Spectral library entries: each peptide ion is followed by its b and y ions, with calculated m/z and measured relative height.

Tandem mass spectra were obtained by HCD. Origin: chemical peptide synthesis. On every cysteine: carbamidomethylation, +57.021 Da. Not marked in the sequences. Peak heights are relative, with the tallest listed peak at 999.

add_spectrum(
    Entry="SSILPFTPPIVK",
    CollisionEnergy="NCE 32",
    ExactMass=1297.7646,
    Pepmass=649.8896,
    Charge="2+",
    peaks={898.540: (999, "y8"), 553.371: (477, "y5"), 288.155: (408, "b3"), 449.773: (263, "y8^2"), 654.419: (170, "y6"), 801.487: (87, "y7"), 1011.624: (73, "y9"), 401.239: (66, "b4"), 506.315: (47, "y9^2"), 175.071: (37, "b2"), 456.318: (26, "y4"), 147.113: (24, "y1"), 246.181: (16, "y2"), 1124.708: (7, "y10"), 498.292: (5, "b5"), 359.265: (4, "y3")}
)

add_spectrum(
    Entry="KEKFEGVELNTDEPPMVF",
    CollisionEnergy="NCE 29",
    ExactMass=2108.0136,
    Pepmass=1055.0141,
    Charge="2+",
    peaks={590.301: (999, "y5"), 972.475: (507, "b17^2"), 922.940: (312, "b16^2"), 1519.728: (175, "b13"), 808.894: (146, "b14^2"), 818.441: (130, "b7"), 493.248: (113, "y4"), 857.420: (98, "b15^2"), 1060.567: (87, "b9"), 947.483: (80, "b8"), 695.846: (69, "b12^2"), 1390.656: (62, "y12"), 1390.685: (62, "b12"), 662.351: (61, "b5"), 1174.610: (60, "b10"), 760.367: (54, "b13^2"), 719.372: (41, "b6"), 265.155: (34, "y2"), 1275.658: (26, "b11"), 166.086: (23, "y1"), 386.240: (21, "b3")}
)

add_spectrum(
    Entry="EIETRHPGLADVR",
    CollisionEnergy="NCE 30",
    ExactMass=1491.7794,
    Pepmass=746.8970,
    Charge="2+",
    peaks={274.187: (999, "y2"), 1219.607: (587, "b11"), 561.312: (174, "y10^2"), 175.119: (120, "y1"), 682.376: (118, "y12^2"), 629.325: (74, "b5"), 864.469: (56, "y8"), 727.410: (56, "y7"), 766.384: (45, "b6")}
)

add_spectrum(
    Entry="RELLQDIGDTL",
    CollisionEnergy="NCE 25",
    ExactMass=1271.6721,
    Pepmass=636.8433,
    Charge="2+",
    peaks={571.296: (999, "b10^2"), 868.489: (965, "b7"), 1040.537: (762, "b9"), 233.150: (609, "y2"), 755.405: (599, "b6"), 640.378: (466, "b5"), 925.510: (284, "b8"), 512.319: (267, "b4"), 1141.585: (211, "b10"), 434.748: (112, "b7^2"), 399.235: (110, "b3"), 132.102: (109, "y1"), 520.772: (105, "b9^2"), 518.282: (103, "y5"), 633.309: (99, "y6"), 405.198: (97, "y4"), 378.206: (92, "b6^2"), 761.368: (69, "y7"), 463.259: (51, "b8^2"), 348.177: (47, "y3"), 874.452: (31, "y8"), 320.692: (10, "b5^2")}
)

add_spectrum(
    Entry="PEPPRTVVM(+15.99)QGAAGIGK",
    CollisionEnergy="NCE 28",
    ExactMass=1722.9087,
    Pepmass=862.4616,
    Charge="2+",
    peaks={749.414: (999, "y15^2"), 704.356: (192, "b14^2"), 204.134: (150, "y2"), 445.277: (141, "y5"), 374.240: (95, "y4"), 1407.705: (82, "b14"), 640.327: (70, "b12^2"), 876.494: (59, "b8"), 789.409: (54, "b16^2"), 227.103: (52, "b2"), 675.845: (51, "b13^2")}
)

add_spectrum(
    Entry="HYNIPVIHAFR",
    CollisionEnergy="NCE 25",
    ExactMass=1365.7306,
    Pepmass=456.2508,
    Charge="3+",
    peaks={530.283: (999, "y4"), 528.257: (968, "b4"), 420.248: (645, "y7^2"), 265.645: (622, "y4^2"), 643.367: (587, "y5"), 724.378: (569, "b6"), 393.224: (527, "y3"), 839.489: (516, "y7"), 313.158: (395, "b5^2"), 322.187: (386, "y2"), 837.462: (257, "b7"), 301.130: (253, "b2"), 615.343: (222, "y10^2"), 487.764: (168, "b8^2"), 415.172: (126, "b3"), 742.436: (121, "y6"), 523.283: (72, "b9^2"), 533.811: (65, "y9^2"), 476.790: (59, "y8^2"), 362.692: (51, "b6^2"), 175.119: (50, "y1"), 625.309: (20, "b5")}
)

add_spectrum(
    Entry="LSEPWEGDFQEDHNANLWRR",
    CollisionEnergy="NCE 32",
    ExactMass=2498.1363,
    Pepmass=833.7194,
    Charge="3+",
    peaks={1085.496: (999, "y17^2"), 879.409: (945, "y14^2"), 943.930: (839, "y15^2"), 1036.970: (628, "y16^2"), 533.786: (603, "y8^2"), 793.385: (595, "y12^2"), 1066.565: (250, "y8"), 175.119: (165, "y1"), 850.898: (135, "y13^2"), 201.123: (133, "b2"), 1193.533: (120, "y19^2"), 591.300: (72, "y9^2"), 1150.017: (71, "y18^2"), 719.850: (65, "y11^2"), 655.821: (58, "y10^2"), 330.166: (20, "b3")}
)

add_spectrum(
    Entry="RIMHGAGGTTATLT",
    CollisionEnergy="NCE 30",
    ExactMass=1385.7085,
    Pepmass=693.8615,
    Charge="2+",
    peaks={577.790: (999, "b12^2"), 527.267: (701, "b11^2"), 491.748: (456, "b10^2"), 441.224: (233, "b9^2"), 1053.526: (233, "b11"), 538.292: (228, "b4"), 1154.573: (208, "b12"), 634.332: (206, "b13^2"), 233.150: (179, "y2"), 666.350: (144, "b6"), 401.233: (135, "b3"), 881.441: (83, "b9"), 982.489: (69, "b10"), 780.393: (67, "b8"), 390.700: (63, "b8^2"), 595.313: (59, "b5"), 723.372: (48, "b7"), 120.066: (38, "y1"), 334.197: (37, "y3"), 270.192: (32, "b2"), 986.490: (21, "y11"), 362.190: (20, "b7^2"), 1267.658: (14, "b13"), 405.234: (10, "y4")}
)

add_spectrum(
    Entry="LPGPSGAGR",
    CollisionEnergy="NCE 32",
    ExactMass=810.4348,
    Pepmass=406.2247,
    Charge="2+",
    peaks={601.305: (999, "y7"), 349.683: (901, "y8^2"), 272.646: (510, "y6^2"), 544.284: (364, "y6"), 447.231: (219, "y5"), 698.358: (194, "y8"), 360.199: (121, "y4"), 211.144: (58, "b2"), 301.156: (58, "y7^2"), 268.166: (22, "b3"), 175.119: (22, "y1"), 303.178: (16, "y3"), 232.140: (13, "y2")}
)

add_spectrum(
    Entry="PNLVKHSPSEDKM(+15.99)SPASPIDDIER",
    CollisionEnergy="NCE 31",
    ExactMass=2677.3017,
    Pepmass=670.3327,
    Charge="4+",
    peaks={429.222: (999, "y7^2"), 647.299: (778, "y5"), 857.436: (665, "y7"), 212.103: (303, "b2"), 760.384: (285, "y6"), 911.444: (208, "b17^2"), 532.273: (204, "y4"), 472.738: (202, "y8^2"), 944.468: (201, "y8"), 325.187: (201, "b3"), 607.965: (198, "b17^3"), 417.246: (189, "y3"), 388.724: (173, "b7^2"), 640.316: (140, "b18^3"), 578.954: (113, "b16^3"), 175.119: (106, "y1"), 776.441: (101, "b7"), 424.255: (97, "b4"), 556.783: (94, "y10^2"), 867.928: (89, "b16^2"), 951.941: (84, "y17^2"), 1112.558: (83, "y10"), 666.849: (77, "b12^2"), 783.883: (73, "b14^2"), 634.963: (71, "y17^3"), 602.801: (63, "b11^2"), 1015.505: (61, "y9"), 861.090: (61, "y23^3"), 823.076: (60, "y22^3"), 555.275: (58, "b15^3"), 752.358: (51, "y20^3"), 522.924: (50, "b14^3"), 785.381: (50, "y21^3"), 304.162: (44, "y2"), 1016.512: (42, "b19^2"), 740.367: (33, "b13^2"), 995.457: (27, "y18^2"), 1199.590: (27, "y11"), 552.350: (26, "b5"), 709.660: (26, "y19^3"), 600.299: (25, "y11^2"), 545.288: (25, "b10^2"), 1204.596: (23, "b11"), 716.353: (23, "b20^3"), 795.377: (22, "y14^2"), 345.208: (20, "b6^2"), 1063.987: (17, "y19^2"), 678.010: (17, "b19^3"), 437.251: (16, "b8^2"), 832.409: (15, "b15^2"), 737.864: (14, "y13^2"), 792.390: (13, "b22^3"), 480.767: (13, "b9^2"), 689.409: (12, "b6")}
)

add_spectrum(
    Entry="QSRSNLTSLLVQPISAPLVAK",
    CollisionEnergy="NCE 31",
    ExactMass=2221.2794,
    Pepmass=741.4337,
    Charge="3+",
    peaks={895.561: (999, "y9"), 987.522: (357, "b9"), 527.355: (280, "y5"), 1100.606: (276, "b10"), 685.424: (247, "y7"), 494.265: (235, "b9^2"), 874.438: (172, "b8"), 437.723: (146, "b8^2"), 448.284: (136, "y9^2"), 1199.674: (134, "b11"), 550.807: (123, "b10^2"), 1023.620: (102, "y10"), 1122.688: (85, "y11"), 598.392: (84, "y6"), 1327.733: (81, "b12"), 798.508: (71, "y8"), 218.150: (47, "y2"), 787.406: (42, "b7"), 317.218: (31, "y3"), 147.113: (31, "y1"), 394.206: (30, "b7^2"), 600.341: (13, "b11^2"), 343.683: (9, "b6^2")}
)

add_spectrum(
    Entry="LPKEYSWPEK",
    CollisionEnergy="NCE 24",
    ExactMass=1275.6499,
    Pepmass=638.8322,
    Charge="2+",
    peaks={582.290: (999, "y9^2"), 533.764: (502, "y8^2"), 1066.520: (221, "y8"), 373.208: (207, "y3"), 938.425: (182, "y7"), 904.456: (131, "b7"), 809.383: (92, "y6"), 211.144: (80, "b2"), 468.282: (63, "b4"), 1130.552: (60, "b9"), 147.113: (55, "y1"), 646.320: (54, "y5"), 339.239: (53, "b3"), 1163.573: (45, "y9"), 559.287: (36, "y4"), 631.345: (16, "b5"), 718.377: (13, "b6"), 565.779: (12, "b9^2")}
)

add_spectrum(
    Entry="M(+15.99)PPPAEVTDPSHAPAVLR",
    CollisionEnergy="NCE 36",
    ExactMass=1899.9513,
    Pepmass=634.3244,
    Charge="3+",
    peaks={555.361: (999, "y5"), 947.542: (607, "y9"), 626.398: (506, "y6"), 828.939: (355, "y16^2"), 474.275: (285, "y9^2"), 780.412: (206, "y15^2"), 382.232: (186, "y7^2"), 763.457: (152, "y7"), 175.119: (149, "y1"), 1163.617: (105, "y11"), 850.489: (92, "y8"), 245.095: (66, "b2"), 425.748: (64, "y8^2"), 1062.569: (62, "y10"), 807.385: (57, "b16^2"), 696.367: (53, "y13^2"), 731.886: (50, "y14^2"), 342.148: (46, "b3"), 631.846: (45, "y12^2"), 582.312: (32, "y11^2"), 1262.685: (32, "y12"), 639.281: (32, "b6"), 458.309: (31, "y4"), 531.788: (30, "y10^2"), 288.203: (26, "y2"), 954.424: (25, "b9"), 1462.765: (24, "y14"), 278.184: (16, "y5^2"), 1391.728: (16, "y13"), 387.271: (16, "y3"), 1559.818: (14, "y15"), 738.349: (11, "b7"), 510.238: (11, "b5"), 1138.509: (9, "b11")}
)

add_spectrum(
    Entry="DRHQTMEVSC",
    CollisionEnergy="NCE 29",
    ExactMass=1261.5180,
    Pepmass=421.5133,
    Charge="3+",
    peaks={449.695: (999, "b7^2"), 179.048: (948, "y1"), 319.654: (335, "b5^2"), 898.384: (222, "b7"), 266.081: (206, "y2"), 385.174: (196, "b6^2"), 499.230: (133, "b8^2"), 638.300: (109, "b5"), 537.253: (74, "b4"), 769.341: (72, "b6"), 409.194: (70, "b3"), 542.746: (42, "b9^2"), 269.130: (35, "b4^2"), 272.135: (34, "b2"), 205.101: (33, "b3^2"), 997.452: (21, "b8")}
)